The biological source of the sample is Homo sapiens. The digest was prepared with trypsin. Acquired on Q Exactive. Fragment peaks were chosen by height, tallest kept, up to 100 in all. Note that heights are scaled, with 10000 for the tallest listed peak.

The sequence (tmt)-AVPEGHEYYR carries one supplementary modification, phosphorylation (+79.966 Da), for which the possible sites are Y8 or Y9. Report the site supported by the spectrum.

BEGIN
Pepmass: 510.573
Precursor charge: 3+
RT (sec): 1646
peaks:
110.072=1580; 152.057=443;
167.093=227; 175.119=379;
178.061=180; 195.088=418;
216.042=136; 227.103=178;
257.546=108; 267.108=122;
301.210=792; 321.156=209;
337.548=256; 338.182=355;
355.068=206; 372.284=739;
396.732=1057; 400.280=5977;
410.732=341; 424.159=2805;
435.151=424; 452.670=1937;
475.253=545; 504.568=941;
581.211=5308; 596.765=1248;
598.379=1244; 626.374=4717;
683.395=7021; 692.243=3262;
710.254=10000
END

So it is Y8: (tmt)-AVPEGHEY(ph)YR. The evidence from y2 at 338.182 and b8²⁺ at 596.765 fits Y8 and not Y9.

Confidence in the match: 0.98
Identified fragments: 110.07 imm. H, 167.09 int GH-CO, 175.12 y1, 195.09 int GH, 216.04 imm. Y(ph), 227.10 int PE, 267.11 int HE, 301.21 b1, 321.16 y2-NH3, 338.18 y2, 372.28 a2, 400.28 b2, 410.73 b6²⁺, 424.16 y5²⁺, 452.67 y6²⁺, 475.25 b7²⁺, 504.57 p-H2O³⁺, 581.21 y3, 596.77 b8²⁺, 598.38 a4, 626.37 b4, 683.40 b5, 692.24 y4-H2O, 710.25 y4